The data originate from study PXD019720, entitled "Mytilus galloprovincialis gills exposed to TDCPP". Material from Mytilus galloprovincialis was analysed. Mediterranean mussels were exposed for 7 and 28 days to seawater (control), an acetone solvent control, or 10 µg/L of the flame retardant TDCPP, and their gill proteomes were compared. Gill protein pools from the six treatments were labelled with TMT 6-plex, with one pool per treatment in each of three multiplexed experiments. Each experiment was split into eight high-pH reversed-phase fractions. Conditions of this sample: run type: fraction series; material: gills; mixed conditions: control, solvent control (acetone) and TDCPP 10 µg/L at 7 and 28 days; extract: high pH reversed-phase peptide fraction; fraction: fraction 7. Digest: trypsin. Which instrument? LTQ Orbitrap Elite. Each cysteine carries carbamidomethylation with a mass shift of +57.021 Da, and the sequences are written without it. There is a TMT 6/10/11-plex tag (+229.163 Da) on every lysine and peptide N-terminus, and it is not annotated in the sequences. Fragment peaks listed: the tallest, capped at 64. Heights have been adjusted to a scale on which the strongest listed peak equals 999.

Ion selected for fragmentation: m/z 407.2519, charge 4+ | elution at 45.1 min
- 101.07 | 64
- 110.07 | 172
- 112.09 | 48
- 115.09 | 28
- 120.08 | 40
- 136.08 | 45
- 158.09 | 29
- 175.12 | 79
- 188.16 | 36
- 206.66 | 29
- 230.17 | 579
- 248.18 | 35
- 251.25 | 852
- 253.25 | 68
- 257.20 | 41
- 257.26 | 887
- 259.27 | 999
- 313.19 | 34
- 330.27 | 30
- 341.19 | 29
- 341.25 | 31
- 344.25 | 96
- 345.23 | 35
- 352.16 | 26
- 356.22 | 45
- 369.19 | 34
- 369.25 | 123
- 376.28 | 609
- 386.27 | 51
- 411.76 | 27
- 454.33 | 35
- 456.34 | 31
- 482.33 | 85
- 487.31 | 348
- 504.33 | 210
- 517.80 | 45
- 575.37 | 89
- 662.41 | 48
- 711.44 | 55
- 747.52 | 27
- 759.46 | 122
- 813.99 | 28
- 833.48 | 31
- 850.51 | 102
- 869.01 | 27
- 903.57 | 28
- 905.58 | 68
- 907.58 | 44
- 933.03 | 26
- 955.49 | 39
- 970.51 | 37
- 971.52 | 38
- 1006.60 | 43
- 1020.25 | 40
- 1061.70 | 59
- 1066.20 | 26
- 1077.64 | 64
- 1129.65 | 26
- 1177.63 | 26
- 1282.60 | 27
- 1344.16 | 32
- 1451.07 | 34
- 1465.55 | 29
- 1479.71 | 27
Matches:
#1 RIPDRPSAQK: 0.99
Modified residues: only the fixed ones | Molecular formula: C65[13C]8H126N20[15N]2O19 | Explained intensity: 36% | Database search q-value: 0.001 | Precursor neutral mass: 1624.978 Da
Peaks accounted for: 101.07 is Q immonium | 112.09 is R-17 immonium | 230.17 is whole tag | 341.19 is int. RPS | 356.22 is b4(2+) | 369.19 is int. PDR | 376.28 is y1 | 386.27 is b1 | 482.33 is b2-17 | 487.31 is y2-17 | 504.33 is y2 | 517.80 is b7-17(2+) | 575.37 is y3 | 662.41 is y4 | 711.44 is b4 | 759.46 is y5 | 850.51 is b5-17